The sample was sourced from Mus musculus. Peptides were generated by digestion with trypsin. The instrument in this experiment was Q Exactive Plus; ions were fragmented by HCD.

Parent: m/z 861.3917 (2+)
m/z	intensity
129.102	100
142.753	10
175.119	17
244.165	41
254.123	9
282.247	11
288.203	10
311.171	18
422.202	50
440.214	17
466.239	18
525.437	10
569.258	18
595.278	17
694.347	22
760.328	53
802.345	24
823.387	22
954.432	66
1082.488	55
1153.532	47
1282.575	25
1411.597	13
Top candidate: (pyro)-QAKEEAQMEVEQYR
Confidence: confident
Runners-up: none
PTMs: cyclisation to pyroglutamate on the N-terminus | Precursor error: -2.2 ppm | Bond coverage: 10 of 13 | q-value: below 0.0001
Matched peaks:
129.102	100	none
142.753	10	none
175.119	17	y1
244.165	41	none
254.123	9	none
282.247	11	none
288.203	10	none
311.171	18	b3
422.202	50	b4-H2O
440.214	17	b4
466.239	18	y3
525.437	10	none
569.258	18	b5
595.278	17	y4
694.347	22	y5
760.328	53	none
802.345	24	none
823.387	22	y6
954.432	66	y7
1082.488	55	y8
1153.532	47	y9
1282.575	25	y10
1411.597	13	y11